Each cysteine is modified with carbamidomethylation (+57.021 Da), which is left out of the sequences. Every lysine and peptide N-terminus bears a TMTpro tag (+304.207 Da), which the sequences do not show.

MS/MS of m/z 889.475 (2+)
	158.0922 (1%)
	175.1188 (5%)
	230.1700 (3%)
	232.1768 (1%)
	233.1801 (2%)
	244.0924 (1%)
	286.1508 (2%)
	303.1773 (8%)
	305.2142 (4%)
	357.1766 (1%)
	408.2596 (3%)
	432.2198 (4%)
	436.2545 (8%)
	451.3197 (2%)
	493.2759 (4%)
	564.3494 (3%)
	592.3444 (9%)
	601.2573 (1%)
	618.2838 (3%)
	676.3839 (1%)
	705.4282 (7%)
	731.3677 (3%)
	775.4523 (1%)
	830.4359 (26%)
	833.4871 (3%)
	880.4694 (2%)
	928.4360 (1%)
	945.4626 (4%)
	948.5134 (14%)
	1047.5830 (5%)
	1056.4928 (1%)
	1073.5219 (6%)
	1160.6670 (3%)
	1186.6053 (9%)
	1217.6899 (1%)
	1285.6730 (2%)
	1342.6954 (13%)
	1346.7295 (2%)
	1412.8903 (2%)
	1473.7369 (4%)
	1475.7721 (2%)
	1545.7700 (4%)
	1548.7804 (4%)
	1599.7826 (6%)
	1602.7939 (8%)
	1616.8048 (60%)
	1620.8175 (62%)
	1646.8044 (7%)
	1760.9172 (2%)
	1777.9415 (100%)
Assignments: 175.12 [y1 +R], 303.18 [y2 +Q], 432.22 [y3 +E], 618.28 [y5 +GE], 731.37 [y6 +L], 830.44 [y7 +V], 945.46 [y8 +D], 1073.52 [y9 +Q], 1186.61 [y10 +I], 1285.67 [y11 +V], 1342.70 [y12 +G], 436.25 [b1 +M], 493.28 [b2 +G], 592.34 [b3 +V], 705.43 [b4 +I], 833.49 [b5 +Q], 948.51 [b6 +D], 1047.58 [b7 +V], 1160.67 [b8 +L], 1217.69 [b9 +G], 1346.73 [b10 +E], 1475.77 [b11 +E], 158.09 [y1-NH3], 286.15 [y2-NH3], 601.26 [y5-NH3], 928.44 [y8-NH3], 1056.49 [y9-NH3], 408.26 [a1], 564.35 [a3], 880.47 [p-H2O++], 1777.94 [p], 357.18 [internal IQD], 305.21 [whole tag]
Peptide: MGVIQDVLGEEQR [almost certain]
Modifications: only the fixed ones | Theoretical neutral mass: 1776.9365 Da | Explained intensity: 61% | Bond coverage: 12 of 12 | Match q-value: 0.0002 | Order not fixed by the main ion series: none

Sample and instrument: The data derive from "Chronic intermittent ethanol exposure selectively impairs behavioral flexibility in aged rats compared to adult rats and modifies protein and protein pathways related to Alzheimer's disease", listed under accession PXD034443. Species of origin: Rattus norvegicus. Enzyme: trypsin. Spectra from Q Exactive HF.